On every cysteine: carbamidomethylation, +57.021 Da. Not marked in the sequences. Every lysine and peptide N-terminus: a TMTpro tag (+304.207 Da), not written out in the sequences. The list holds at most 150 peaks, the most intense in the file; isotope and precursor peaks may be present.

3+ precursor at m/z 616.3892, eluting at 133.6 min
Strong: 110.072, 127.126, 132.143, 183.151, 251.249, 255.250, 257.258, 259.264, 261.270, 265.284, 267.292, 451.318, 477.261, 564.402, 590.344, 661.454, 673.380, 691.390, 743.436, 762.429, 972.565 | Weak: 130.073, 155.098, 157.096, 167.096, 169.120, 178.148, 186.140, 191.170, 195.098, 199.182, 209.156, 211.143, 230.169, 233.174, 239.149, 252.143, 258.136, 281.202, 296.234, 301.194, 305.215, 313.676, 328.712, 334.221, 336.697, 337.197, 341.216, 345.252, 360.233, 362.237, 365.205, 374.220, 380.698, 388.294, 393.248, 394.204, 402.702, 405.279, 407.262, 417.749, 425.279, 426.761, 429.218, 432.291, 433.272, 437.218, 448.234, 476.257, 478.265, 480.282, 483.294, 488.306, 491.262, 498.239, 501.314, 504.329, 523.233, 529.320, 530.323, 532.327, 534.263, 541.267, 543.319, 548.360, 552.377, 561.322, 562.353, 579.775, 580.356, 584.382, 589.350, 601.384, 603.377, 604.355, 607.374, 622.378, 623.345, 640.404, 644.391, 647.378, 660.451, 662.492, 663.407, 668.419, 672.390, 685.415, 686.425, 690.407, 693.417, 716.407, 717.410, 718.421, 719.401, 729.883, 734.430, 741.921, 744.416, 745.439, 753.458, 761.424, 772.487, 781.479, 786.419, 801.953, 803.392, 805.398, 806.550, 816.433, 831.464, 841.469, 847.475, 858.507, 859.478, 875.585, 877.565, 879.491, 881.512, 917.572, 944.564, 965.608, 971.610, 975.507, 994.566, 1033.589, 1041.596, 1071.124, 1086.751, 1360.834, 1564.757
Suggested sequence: GDITAPLITPLK
Probability correct: 0.99
Modifications: only the fixed ones; Precursor error: +1.8 ppm; Bond coverage: 10 of 11; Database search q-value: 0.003; Precursor neutral mass: 1846.146 Da; Cleavage: one end was not made by the enzyme; Residues the ladder does not order: I8-T9
Identified fragments: [(451.318, "y1"), (564.402, "y2"), (661.454, "y3"), (875.585, "y5"), (362.237, "b1"), (477.261, "b2"), (590.344, "b3"), (691.390, "b4"), (762.429, "b5"), (859.478, "b6"), (972.565, "b7"), (673.380, "b4-H2O"), (744.416, "b5-H2O"), (841.469, "b6-H2O"), (562.353, "a3"), (734.430, "a5"), (944.564, "a7"), (305.215, "tag ion"), (127.126, "reporter"), (132.143, "reporter"), (478.265, "b2 isotope")]

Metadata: This sample is of Cricetulus griseus origin. Conditions of this sample: run type: fraction series; strain: CHO-K1 GS; material: cells; extract: tryptic peptides, high pH reversed-phase fraction; fraction: fraction 4. The protein sample was treated with trypsin for digestion. The experiment used timsTOF Pro as its mass spectrometer.